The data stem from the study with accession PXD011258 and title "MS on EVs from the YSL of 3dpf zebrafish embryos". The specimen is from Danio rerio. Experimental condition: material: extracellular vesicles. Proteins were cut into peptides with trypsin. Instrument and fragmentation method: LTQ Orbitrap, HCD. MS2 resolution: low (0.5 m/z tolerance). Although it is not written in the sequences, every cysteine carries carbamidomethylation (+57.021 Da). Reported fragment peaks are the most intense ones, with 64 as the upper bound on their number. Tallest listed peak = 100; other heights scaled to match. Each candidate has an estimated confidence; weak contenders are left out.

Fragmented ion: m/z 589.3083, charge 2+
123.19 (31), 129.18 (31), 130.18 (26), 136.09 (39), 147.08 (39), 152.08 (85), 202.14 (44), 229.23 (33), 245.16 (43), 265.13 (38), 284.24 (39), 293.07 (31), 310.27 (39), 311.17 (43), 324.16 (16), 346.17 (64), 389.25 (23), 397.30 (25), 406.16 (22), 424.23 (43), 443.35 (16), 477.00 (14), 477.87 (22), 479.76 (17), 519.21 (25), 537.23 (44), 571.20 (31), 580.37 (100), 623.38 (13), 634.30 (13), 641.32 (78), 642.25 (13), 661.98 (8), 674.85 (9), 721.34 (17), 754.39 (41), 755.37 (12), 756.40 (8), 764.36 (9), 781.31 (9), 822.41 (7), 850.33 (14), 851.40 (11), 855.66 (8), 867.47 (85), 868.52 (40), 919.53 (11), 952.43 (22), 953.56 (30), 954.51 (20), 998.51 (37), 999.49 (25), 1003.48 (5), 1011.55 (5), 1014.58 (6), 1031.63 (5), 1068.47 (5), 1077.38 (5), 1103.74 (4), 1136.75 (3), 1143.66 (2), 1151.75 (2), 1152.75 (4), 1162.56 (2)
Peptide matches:
1. [Delta:H(2)C(2)]-HM[Oxidation]LLPFSYK (confidence 60%)
2. [Delta:H(2)C(2)]-H[Oxidation]MLLPFSYK (confidence 25%)
3. anything else (confidence 15%)
The site of the modification is ambiguous.
From protein: Apolipoprotein Bb, tandem duplicate 1 isoform X1 (apobb.1, A0A8M2B7H0)
Protein's organism: Danio rerio
Neutral mass: 1176.602 Da
Assigned peaks (top candidate):
123.19 31 ?
129.18 31 y1-H2O
130.18 26 ?
136.09 39 ?
147.08 39 y1
152.08 85 ?
202.14 44 ?
229.23 33 ?
245.16 43 ?
265.13 38 ?
284.24 39 ?
293.07 31 b2-H2O
310.27 39 y2
311.17 43 b2
324.16 16 ?
346.17 64 ?
389.25 23 ?
397.30 25 y3
406.16 22 b3-H2O
424.23 43 b3
443.35 16 ?
477.00 14 ?
477.87 22 ?
479.76 17 ?
519.21 25 b4-H2O
537.23 44 b4
571.20 31 ?
580.37 100 precursor-H2O++
623.38 13 y5-H2O
634.30 13 b5
641.32 78 y5
642.25 13 y5 M+1
661.98 8 ?
674.85 9 ?
721.34 17 ?
754.39 41 y6
755.37 12 y6 M+1
756.40 8 ?
764.36 9 ?
781.31 9 b6
822.41 7 ?
850.33 14 b7-H2O
851.40 11 ?
855.66 8 ?
867.47 85 y7
868.52 40 ?
919.53 11 ?
952.43 22 ?
953.56 30 ?
954.51 20 ?
998.51 37 ?
999.49 25 ?
1003.48 5 a8
1011.55 5 ?
1014.58 6 y8
1031.63 5 b8
1068.47 5 ?
1077.38 5 ?
1103.74 4 ?
1136.75 3 ?
1143.66 2 ?
1151.75 2 ?
1152.75 4 ?
1162.56 2 ?